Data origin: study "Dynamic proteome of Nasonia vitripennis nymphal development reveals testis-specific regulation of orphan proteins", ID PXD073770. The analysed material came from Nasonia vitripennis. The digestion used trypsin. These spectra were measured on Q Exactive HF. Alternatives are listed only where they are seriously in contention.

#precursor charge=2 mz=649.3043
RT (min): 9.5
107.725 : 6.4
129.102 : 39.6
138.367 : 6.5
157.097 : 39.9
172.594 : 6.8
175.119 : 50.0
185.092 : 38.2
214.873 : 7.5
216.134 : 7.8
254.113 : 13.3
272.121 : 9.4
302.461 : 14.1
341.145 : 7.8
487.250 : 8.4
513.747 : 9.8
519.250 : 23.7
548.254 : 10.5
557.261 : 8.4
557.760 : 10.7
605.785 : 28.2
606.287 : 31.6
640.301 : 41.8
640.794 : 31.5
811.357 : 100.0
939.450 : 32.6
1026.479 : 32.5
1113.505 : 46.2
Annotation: 175.119 y1+ +R, 519.250 y4+ +TQD, 811.357 y6+ +YE, 939.450 y7+ +K, 1026.479 y8+ +S, 513.747 y8++, 1113.505 y9+ +S, 557.261 y9++, 605.785 y10++ +P, 185.092 b2+ +SP, 272.121 b3+ +S, 487.250 b5+ +SK, 548.254 y9-H2O++, 254.113 b3-H2O+, 341.145 b4-H2O+, 157.097 a2+, 640.301 p-H2O++, 640.794 p-NH3++, 216.134 internal-SK, 557.760 y9++ iso1, 606.287 y10++ iso1
Interpretation: SPSSKYETQDR, probability 0.99
PTMs: none | Theoretical neutral mass: 1296.5946 Da | Mass error: -0.4 ppm | Intensity explained: 88% | From protein: Phosphoenolpyruvate carboxykinase [GTP] (100115526, A0A7M7G288) | Precursor neutral mass: 1296.594 Da | Order taken from the database: Y6-E7, T8-D10